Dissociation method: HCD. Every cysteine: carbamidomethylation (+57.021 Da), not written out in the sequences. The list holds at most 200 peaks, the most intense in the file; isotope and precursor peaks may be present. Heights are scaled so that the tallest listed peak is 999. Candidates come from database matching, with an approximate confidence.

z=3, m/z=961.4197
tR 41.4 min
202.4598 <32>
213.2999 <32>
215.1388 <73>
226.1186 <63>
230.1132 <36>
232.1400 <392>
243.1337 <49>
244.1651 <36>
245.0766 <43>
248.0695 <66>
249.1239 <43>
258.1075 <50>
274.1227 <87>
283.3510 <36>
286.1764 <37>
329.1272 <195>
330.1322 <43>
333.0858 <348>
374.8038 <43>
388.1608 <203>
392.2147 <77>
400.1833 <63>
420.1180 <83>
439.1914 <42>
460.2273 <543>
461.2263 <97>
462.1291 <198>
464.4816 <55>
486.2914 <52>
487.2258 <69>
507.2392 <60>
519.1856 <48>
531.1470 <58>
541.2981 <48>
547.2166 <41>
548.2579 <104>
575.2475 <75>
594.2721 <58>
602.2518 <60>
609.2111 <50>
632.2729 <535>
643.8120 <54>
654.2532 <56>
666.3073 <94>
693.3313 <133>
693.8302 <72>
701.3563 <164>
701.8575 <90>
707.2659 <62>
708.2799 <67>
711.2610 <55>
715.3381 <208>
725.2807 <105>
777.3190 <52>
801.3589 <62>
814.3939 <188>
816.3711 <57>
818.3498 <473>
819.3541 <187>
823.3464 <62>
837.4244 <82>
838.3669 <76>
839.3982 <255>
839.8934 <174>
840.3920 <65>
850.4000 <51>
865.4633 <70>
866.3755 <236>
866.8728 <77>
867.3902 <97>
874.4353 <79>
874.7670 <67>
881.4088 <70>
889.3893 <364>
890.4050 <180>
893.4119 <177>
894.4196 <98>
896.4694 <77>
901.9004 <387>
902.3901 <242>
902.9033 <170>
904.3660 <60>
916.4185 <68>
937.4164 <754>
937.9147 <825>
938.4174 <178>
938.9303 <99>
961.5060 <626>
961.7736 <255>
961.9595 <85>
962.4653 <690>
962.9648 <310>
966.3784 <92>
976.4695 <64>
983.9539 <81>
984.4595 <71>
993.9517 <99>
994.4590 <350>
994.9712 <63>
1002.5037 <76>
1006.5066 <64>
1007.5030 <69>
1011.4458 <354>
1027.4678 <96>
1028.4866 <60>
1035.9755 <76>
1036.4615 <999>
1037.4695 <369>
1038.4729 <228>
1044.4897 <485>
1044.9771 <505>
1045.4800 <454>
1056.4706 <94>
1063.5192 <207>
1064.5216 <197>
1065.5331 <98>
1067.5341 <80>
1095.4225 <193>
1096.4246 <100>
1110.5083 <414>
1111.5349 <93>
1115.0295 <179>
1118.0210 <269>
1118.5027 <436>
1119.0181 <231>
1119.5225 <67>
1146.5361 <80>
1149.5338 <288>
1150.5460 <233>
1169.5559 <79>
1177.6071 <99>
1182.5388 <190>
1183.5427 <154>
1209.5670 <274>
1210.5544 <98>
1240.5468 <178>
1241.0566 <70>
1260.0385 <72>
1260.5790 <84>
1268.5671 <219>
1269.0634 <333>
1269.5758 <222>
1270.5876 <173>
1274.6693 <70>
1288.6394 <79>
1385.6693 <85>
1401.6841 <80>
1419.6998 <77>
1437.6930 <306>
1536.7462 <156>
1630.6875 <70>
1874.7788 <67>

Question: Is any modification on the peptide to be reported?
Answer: Yes; deamidation on N22.

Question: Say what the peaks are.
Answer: y2 at 232.1400, y5 at 460.2273, y6 at 575.2475, y7 at 632.2729, y8 at 818.3498, y9 at 889.3893, y10 at 1036.4615, y11 at 1149.5338, y12(2+) at 643.8120, y15 at 1630.6875, y16(2+) at 866.3755, y17(2+) at 901.9004, y18(2+) at 937.4164, y19(2+) at 993.9517, y20(2+) at 1044.4897, y21(2+) at 1118.0210, y22(2+) at 1182.5388, y24(2+) at 1268.5671, b5 at 519.1856, b23(2+) at 1240.5468, y20-NH3(2+) at 1035.9755, b3-H2O at 329.1272, b24-H2O(2+) at 1260.0385, TI internal at 215.1388, DE internal at 245.0766, SC internal at 248.0695, FT internal at 249.1239, TIA internal at 286.1764, CGD internal at 333.0858, SCGD internal at 420.1180, CGDE internal at 462.1291, b3-H2O isotope at 330.1322, y5 isotope at 461.2263, y8 isotope at 819.3541, y16(2+) isotope at 866.8728, y18(2+) isotope at 937.9147, y18(2+) 2nd isotope at 938.4174, y10 isotope at 1037.4695, y10 2nd isotope at 1038.4729, y11 isotope at 1150.5460, b23(2+) isotope at 1241.0566, y24(2+) isotope at 1269.0634, y24(2+) 2nd isotope at 1269.5758

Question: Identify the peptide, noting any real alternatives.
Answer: VSCGDEFTIAATDDNHIFAWGN(deam)GGNGR
Certainty: 90%
Other possibilities: VSCGDEFTIAATDDNHIFAWGNGGN(deam)GR 5%
Localization is not certain.

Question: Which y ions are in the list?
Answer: y2, y5, y6, y7, y8, y9, y10, y11, y12, y15, y16, y17, y18, y19, y20, y21, y22 and y24.

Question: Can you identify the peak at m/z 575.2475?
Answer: The signal at m/z 575.2475 corresponds to y6, namely the last 6 residues (NGGNGR), charge 1+.

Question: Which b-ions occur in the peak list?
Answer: b5 and b23.

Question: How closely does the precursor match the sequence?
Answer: The m/z should be 961.4193 in theory, so the error is +0.4 ppm.